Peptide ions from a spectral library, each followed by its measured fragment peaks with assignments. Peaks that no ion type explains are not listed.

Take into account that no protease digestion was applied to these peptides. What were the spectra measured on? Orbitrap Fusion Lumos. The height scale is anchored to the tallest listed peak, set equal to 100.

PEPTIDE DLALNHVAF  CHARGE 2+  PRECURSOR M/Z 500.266
MZ 120.081 INT 10 = imm(F)
MZ 157.133 INT 56 = int LA-CO
MZ 166.086 INT 14 = y1
MZ 185.128 INT 14 = int LA
MZ 201.123 INT 100 = a2
MZ 228.134 INT 4 = int LN
MZ 229.118 INT 33 = b2
MZ 252.108 INT 7 = int NH
MZ 300.154 INT 11 = b3
MZ 351.176 INT 9 = int NHV
MZ 365.191 INT 12 = int LNH
MZ 422.213 INT 5 = int NHVA
MZ 436.229 INT 20 = int ALNH
MZ 464.260 INT 9 = int LNHV
MZ 473.249 INT 8 = y4
MZ 587.292 INT 9 = y5
MZ 636.344 INT 5 = a6
MZ 664.340 INT 11 = b6
MZ 700.375 INT 11 = y6
MZ 763.409 INT 7 = b7
MZ 771.412 INT 33 = y7
MZ 834.445 INT 7 = b8
Estimated confidence: 99%

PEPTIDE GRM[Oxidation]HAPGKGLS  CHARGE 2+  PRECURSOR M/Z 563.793
MZ 283.175 INT 5 = int PGK
MZ 285.133 INT 1 = b5(2+)
MZ 404.248 INT 2 = y4
MZ 434.225 INT 2 = b4-CH4SO
MZ 453.281 INT 5 = int PGKGL
MZ 461.270 INT 1 = y5
MZ 498.223 INT 4 = b4
MZ 505.261 INT 8 = b5-CH4SO
MZ 540.313 INT 1 = y6-H2O
MZ 541.264 INT 4 = a5
MZ 558.323 INT 13 = y6
MZ 569.259 INT 19 = b5
MZ 629.361 INT 3 = y7
MZ 659.336 INT 1 = b7-CH4SO
MZ 723.334 INT 5 = b7
MZ 787.426 INT 10 = b8-CH4SO
MZ 844.452 INT 12 = b9-CH4SO
MZ 851.431 INT 16 = b8
MZ 890.437 INT 7 = b9-H2O
MZ 908.447 INT 24 = b9
MZ 957.534 INT 16 = b10-CH4SO
MZ 993.537 INT 21 = a10
MZ 1003.520 INT 1 = b10-H2O
MZ 1021.532 INT 25 = b10
MZ 1126.573 INT 100 = p
Estimated confidence: 99%

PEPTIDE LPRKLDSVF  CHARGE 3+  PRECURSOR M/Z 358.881
MZ 120.081 INT 100 = imm(F)
MZ 166.086 INT 45 = y1
MZ 367.244 INT 2 = b3
MZ 495.338 INT 5 = b4
MZ 580.427 INT 6 = a5
MZ 590.411 INT 4 = b5-H2O
MZ 608.424 INT 5 = b5
MZ 610.366 INT 18 = int PRKLD
MZ 697.397 INT 29 = int PRKLDS
MZ 705.439 INT 4 = b6-H2O
MZ 723.449 INT 22 = b6
MZ 792.472 INT 10 = b7-H2O
MZ 810.481 INT 8 = b7
Estimated confidence: 99%